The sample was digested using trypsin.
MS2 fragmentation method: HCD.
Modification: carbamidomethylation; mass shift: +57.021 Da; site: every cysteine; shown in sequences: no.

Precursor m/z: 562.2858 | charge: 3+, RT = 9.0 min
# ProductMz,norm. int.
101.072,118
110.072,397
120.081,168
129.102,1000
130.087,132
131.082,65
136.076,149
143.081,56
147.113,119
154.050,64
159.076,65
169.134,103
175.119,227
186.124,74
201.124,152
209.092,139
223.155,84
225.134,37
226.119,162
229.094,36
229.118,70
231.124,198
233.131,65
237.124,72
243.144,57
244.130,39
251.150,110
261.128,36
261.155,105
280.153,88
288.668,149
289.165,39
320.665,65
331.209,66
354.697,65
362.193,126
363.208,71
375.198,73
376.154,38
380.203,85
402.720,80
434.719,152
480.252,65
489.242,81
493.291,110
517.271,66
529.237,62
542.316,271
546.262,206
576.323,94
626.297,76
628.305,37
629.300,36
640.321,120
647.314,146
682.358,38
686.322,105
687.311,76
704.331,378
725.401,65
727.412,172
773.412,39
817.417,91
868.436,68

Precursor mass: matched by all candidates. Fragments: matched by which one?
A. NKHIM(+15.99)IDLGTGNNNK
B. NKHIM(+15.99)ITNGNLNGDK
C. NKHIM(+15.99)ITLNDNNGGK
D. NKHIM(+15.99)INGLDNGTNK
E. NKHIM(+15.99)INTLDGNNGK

Choose A, NKHIM(+15.99)IDLGTGNNNK. For the b and y ions, the match counts are 16 for A, 6 for B, 10 for C, 8 for D and 7 for E.

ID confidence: very strong
Peak annotations:
- y1, 147.11
- y2, 261.16
- y2 2+, 131.08
- y3, 375.20
- y4, 489.24
- y5, 546.26
- y6, 647.31
- y7, 704.33
- y8, 817.42
- b2, 243.14
- b3, 380.20
- b4, 493.29
- b5, 640.32
- b5 2+, 320.67
- b7, 868.44
- b7 2+, 434.72
- y1-H2O, 129.10
- y1-NH3, 130.09
- y2-NH3, 244.13
- y5-NH3, 529.24
- y6-H2O, 629.30
- y7-H2O, 686.32
- y7-NH3, 687.31
- b2-H2O, 225.13
- b2-NH3, 226.12
- b3-H2O, 362.19
- b5-CH4SO, 576.32
- int GT, 159.08
- int ID-CO, 201.12
- int HI-CO, 223.16
- int NN, 229.09
- int ID, 229.12
- int IM(+15.99)-CO, 233.13
- int HI, 251.15
- int IM(+15.99), 261.13
- int M(+15.99)ID, 376.15
- imm. H, 110.07